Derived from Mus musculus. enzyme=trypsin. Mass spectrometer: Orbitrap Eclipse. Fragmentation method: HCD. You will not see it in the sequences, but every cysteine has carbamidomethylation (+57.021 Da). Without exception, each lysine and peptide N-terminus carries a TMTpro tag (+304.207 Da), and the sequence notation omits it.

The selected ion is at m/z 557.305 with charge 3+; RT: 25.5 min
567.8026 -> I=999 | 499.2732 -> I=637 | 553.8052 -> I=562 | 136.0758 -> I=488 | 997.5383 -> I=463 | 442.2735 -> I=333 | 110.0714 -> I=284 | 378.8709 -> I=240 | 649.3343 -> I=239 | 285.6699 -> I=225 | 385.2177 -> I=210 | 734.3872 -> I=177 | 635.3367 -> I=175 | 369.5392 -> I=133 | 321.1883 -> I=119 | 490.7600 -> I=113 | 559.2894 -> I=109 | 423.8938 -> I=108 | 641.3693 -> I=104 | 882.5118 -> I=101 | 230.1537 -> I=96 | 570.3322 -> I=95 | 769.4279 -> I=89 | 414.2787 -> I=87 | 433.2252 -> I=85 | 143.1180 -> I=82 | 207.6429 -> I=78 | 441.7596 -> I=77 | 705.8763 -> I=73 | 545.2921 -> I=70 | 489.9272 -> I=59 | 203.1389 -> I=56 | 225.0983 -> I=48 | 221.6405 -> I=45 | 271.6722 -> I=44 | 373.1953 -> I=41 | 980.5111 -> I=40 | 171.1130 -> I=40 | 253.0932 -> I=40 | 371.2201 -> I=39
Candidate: HQAQIDHYLGLA
Posterior probability: 99%
Mods: only the fixed ones
Intensity explained: 76%
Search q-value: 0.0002
Observed mass: 1668.893 Da
Stretches of unproven order: L11-A12
Fragment ions: 110.0714 -> imm(H) | 136.0758 -> imm(Y) | 143.1180 -> internal LG-CO | 171.1130 -> internal LG | 203.1389 -> y2 | 221.6405 -> b1^2+ | 225.0983 -> internal DH-CO | 253.0932 -> internal DH | 285.6699 -> b2^2+ | 321.1883 -> b3^2+ | 385.2177 -> b4^2+ | 414.2787 -> a1 | 441.7596 -> b5^2+ | 442.2735 -> b1 | 490.7600 -> b6-NH3^2+ | 499.2732 -> b6^2+ | 559.2894 -> b7-NH3^2+ | 567.8026 -> b7^2+ | 570.3322 -> b2 | 641.3693 -> b3 | 649.3343 -> b8^2+ | 705.8763 -> b9^2+ | 734.3872 -> b10^2+ | 769.4279 -> b4 | 882.5118 -> b5 | 980.5111 -> b6-NH3 | 997.5383 -> b6